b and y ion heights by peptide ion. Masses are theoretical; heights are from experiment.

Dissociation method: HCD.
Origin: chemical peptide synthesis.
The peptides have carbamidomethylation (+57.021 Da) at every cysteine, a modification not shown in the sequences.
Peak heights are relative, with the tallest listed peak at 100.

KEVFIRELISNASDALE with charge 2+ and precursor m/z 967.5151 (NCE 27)
m/z 148.060 (I 5) (y1)
m/z 258.145 (I 2) (b2)
m/z 261.145 (I 13) (y2)
m/z 332.182 (I 2) (y3)
m/z 357.213 (I 6) (b3)
m/z 447.209 (I 1) (y4)
m/z 504.282 (I 1) (b4)
m/z 534.241 (I 5) (y5)
m/z 564.842 (I 1) (b9^2)
m/z 605.278 (I 3) (y6)
m/z 617.366 (I 3) (b5)
m/z 665.380 (I 3) (b11^2)
m/z 700.898 (I 12) (b12^2)
m/z 719.321 (I 2) (y7)
m/z 744.414 (I 8) (b13^2)
m/z 773.467 (I 2) (b6)
m/z 801.928 (I 55) (b14^2)
m/z 806.353 (I 9) (y8)
m/z 837.446 (I 100) (b15^2)
m/z 893.989 (I 73) (b16^2)
m/z 902.509 (I 4) (b7)
m/z 903.468 (I 2) (y16^2)
m/z 919.437 (I 3) (y9)
m/z 1015.594 (I 12) (b8)
m/z 1128.678 (I 28) (b9)
m/z 1215.710 (I 3) (b10)
m/z 1317.664 (I 2) (y12)
m/z 1329.753 (I 3) (b11)
m/z 1400.790 (I 2) (b12)
m/z 1487.822 (I 1) (b13)

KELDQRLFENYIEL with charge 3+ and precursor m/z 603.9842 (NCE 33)
m/z 132.102 (I 69) (y1)
m/z 258.145 (I 5) (b2)
m/z 261.145 (I 11) (y2)
m/z 371.229 (I 4) (b3)
m/z 374.229 (I 1) (y3)
m/z 385.711 (I 2) (b6^2)
m/z 442.253 (I 3) (b7^2)
m/z 486.256 (I 10) (b4)
m/z 515.788 (I 4) (b8^2)
m/z 580.309 (I 16) (b9^2)
m/z 614.314 (I 2) (b5)
m/z 637.330 (I 100) (b10^2)
m/z 718.862 (I 79) (b11^2)
m/z 770.416 (I 3) (b6)
m/z 775.404 (I 12) (b12^2)
m/z 839.925 (I 4) (b13^2)
m/z 883.500 (I 3) (b7)
m/z 1030.568 (I 2) (b8)
m/z 1159.611 (I 3) (b9)
m/z 1273.654 (I 5) (b10)
m/z 1436.717 (I 2) (b11)

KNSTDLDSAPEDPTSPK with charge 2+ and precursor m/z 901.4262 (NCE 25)
m/z 147.113 (I 2) (y1)
m/z 243.145 (I 5) (b2)
m/z 244.166 (I 30) (y2)
m/z 330.177 (I 3) (b3)
m/z 331.198 (I 10) (y3)
m/z 431.225 (I 3) (b4)
m/z 432.245 (I 1) (y4)
m/z 529.298 (I 100) (y5)
m/z 546.252 (I 23) (b5)
m/z 644.325 (I 10) (y6)
m/z 659.336 (I 10) (b6)
m/z 774.363 (I 32) (b7)
m/z 779.847 (I 1) (b15^2)
m/z 837.379 (I 7) (y16^2)
m/z 861.395 (I 7) (b8)
m/z 870.420 (I 58) (y8)
m/z 932.432 (I 37) (b9)
m/z 941.457 (I 13) (y9)
m/z 1028.490 (I 36) (y10)
m/z 1029.485 (I 12) (b10)
m/z 1143.516 (I 23) (y11)
m/z 1158.527 (I 8) (b11)
m/z 1256.600 (I 20) (y12)
m/z 1273.554 (I 69) (b12)
m/z 1371.627 (I 8) (y13)
m/z 1471.655 (I 2) (b14)
m/z 1472.675 (I 7) (y14)
m/z 1558.687 (I 14) (b15)
m/z 1559.707 (I 19) (y15)
m/z 1673.750 (I 8) (y16)

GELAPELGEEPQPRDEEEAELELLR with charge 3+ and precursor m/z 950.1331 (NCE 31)
m/z 175.119 (I 8) (y1)
m/z 187.071 (I 28) (b2)
m/z 288.203 (I 1) (y2)
m/z 300.155 (I 47) (b3)
m/z 371.193 (I 8) (b4)
m/z 401.287 (I 4) (y3)
m/z 468.245 (I 1) (b5)
m/z 530.330 (I 1) (y4)
m/z 551.293 (I 1) (y9^2)
m/z 597.288 (I 2) (b6)
m/z 643.414 (I 5) (y5)
m/z 710.372 (I 1) (b7)
m/z 751.378 (I 1) (y12^2)
m/z 772.456 (I 1) (y6)
m/z 799.905 (I 8) (y13^2)
m/z 843.493 (I 4) (y7)
m/z 863.934 (I 1) (y14^2)
m/z 912.460 (I 38) (y15^2)
m/z 972.536 (I 3) (y8)
m/z 976.982 (I 11) (y16^2)
m/z 1025.479 (I 1) (b10)
m/z 1041.503 (I 7) (y17^2)
m/z 1070.014 (I 43) (y18^2)
m/z 1101.579 (I 2) (y9)
m/z 1126.556 (I 34) (y19^2)
m/z 1191.077 (I 13) (y20^2)
m/z 1230.621 (I 6) (y10)
m/z 1239.603 (I 100) (y21^2)
m/z 1250.590 (I 1) (b12)
m/z 1275.122 (I 8) (y22^2)
m/z 1331.664 (I 2) (y23^2)
m/z 1345.648 (I 1) (y11)
m/z 1598.802 (I 1) (y13)

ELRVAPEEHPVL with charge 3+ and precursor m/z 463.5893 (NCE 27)
m/z 132.102 (I 48) (y1)
m/z 231.170 (I 5) (y2)
m/z 243.134 (I 3) (b2)
m/z 249.655 (I 2) (b4^2)
m/z 285.174 (I 12) (b5^2)
m/z 328.223 (I 40) (y3)
m/z 333.700 (I 9) (b6^2)
m/z 398.222 (I 2) (b7^2)
m/z 399.235 (I 12) (b3)
m/z 410.714 (I 100) (y7^2)
m/z 446.232 (I 4) (y8^2)
m/z 462.743 (I 1) (b8^2)
m/z 465.282 (I 8) (y4)
m/z 498.303 (I 20) (b4)
m/z 531.272 (I 28) (b9^2)
m/z 569.341 (I 74) (b5)
m/z 573.817 (I 9) (y10^2)
m/z 579.799 (I 12) (b10^2)
m/z 594.325 (I 18) (y5)
m/z 629.333 (I 23) (b11^2)
m/z 630.359 (I 6) (y11^2)
m/z 723.367 (I 20) (y6)
m/z 795.436 (I 3) (b7)
m/z 820.420 (I 59) (y7)
m/z 891.457 (I 1) (y8)
m/z 924.479 (I 8) (b8)
m/z 1061.537 (I 2) (b9)

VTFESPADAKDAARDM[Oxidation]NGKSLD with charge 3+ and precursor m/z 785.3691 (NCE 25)
m/z 201.123 (I 32) (b2)
m/z 334.161 (I 3) (y3)
m/z 348.192 (I 2) (b3)
m/z 462.256 (I 2) (y4)
m/z 477.234 (I 8) (b4)
m/z 564.266 (I 7) (b5)
m/z 597.283 (I 7) (y11^2)
m/z 654.796 (I 3) (y12^2)
m/z 718.844 (I 7) (y13^2)
m/z 732.356 (I 4) (b7)
m/z 754.362 (I 14) (y14^2)
m/z 780.356 (I 6) (y7)
m/z 811.876 (I 3) (y15^2)
m/z 847.383 (I 6) (b8)
m/z 847.394 (I 6) (y16^2)
m/z 895.921 (I 100) (y17^2)
m/z 918.415 (I 4) (b17^2)
m/z 918.420 (I 4) (b9)
m/z 939.437 (I 74) (y18^2)
m/z 1003.958 (I 44) (y19^2)
m/z 1010.973 (I 14) (b19^2)
m/z 1077.492 (I 73) (y20^2)
m/z 1128.016 (I 13) (y21^2)
m/z 1161.542 (I 4) (b11)

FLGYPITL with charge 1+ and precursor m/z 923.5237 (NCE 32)
m/z 132.102 (I 2) (y1)
m/z 233.150 (I 43) (y2)
m/z 261.160 (I 69) (b2)
m/z 318.181 (I 99) (b3)
m/z 346.234 (I 8) (y3)
m/z 443.286 (I 100) (y4)
m/z 481.245 (I 6) (b4)
m/z 578.297 (I 7) (b5)
m/z 606.350 (I 6) (y5)
m/z 691.381 (I 2) (b6)

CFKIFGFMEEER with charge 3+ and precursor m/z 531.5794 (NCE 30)
m/z 175.119 (I 14) (y1)
m/z 304.162 (I 23) (y2)
m/z 308.106 (I 4) (b2)
m/z 347.147 (I 12) (y5^2)
m/z 377.191 (I 1) (b6^2)
m/z 433.204 (I 33) (y3)
m/z 436.201 (I 2) (b3)
m/z 549.285 (I 9) (b4)
m/z 562.247 (I 100) (y4)
m/z 643.316 (I 7) (y10^2)
m/z 693.287 (I 78) (y5)
m/z 696.354 (I 5) (b5)
m/z 753.375 (I 22) (b6)
m/z 840.356 (I 7) (y6)
m/z 897.377 (I 15) (y7)
m/z 900.444 (I 27) (b7)
m/z 1031.484 (I 2) (b8)
m/z 1044.446 (I 2) (y8)